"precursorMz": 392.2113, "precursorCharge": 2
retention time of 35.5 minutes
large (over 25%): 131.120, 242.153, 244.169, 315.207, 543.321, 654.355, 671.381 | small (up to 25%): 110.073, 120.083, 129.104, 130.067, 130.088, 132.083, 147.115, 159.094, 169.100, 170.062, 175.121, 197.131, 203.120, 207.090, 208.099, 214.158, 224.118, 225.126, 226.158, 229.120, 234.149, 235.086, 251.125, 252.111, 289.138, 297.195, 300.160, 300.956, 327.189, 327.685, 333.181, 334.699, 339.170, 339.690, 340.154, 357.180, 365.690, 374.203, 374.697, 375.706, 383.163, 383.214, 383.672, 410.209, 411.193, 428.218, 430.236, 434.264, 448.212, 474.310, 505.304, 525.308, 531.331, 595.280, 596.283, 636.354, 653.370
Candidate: FMASISK, probability 0.90
Mods: none; Theoretical neutral mass: 782.3997 Da; Intensity explained: 8%
Explained peaks: {"120.083": "imm. F", "130.088": "y(1)-NH3", "147.115": "y(1)", "234.149": "y(2)", "251.125": "a(2)", "434.264": "y(4)", "505.304": "y(5)"}

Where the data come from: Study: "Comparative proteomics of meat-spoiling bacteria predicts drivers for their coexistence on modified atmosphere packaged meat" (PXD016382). Recorded for this sample: material: bacterial cells; medium: meat simulation medium; time: exponential growth phase. Digestion of the proteins employed trypsin. Tandem mass spectra were obtained on Q Exactive HF-X by means of HCD fragmentation.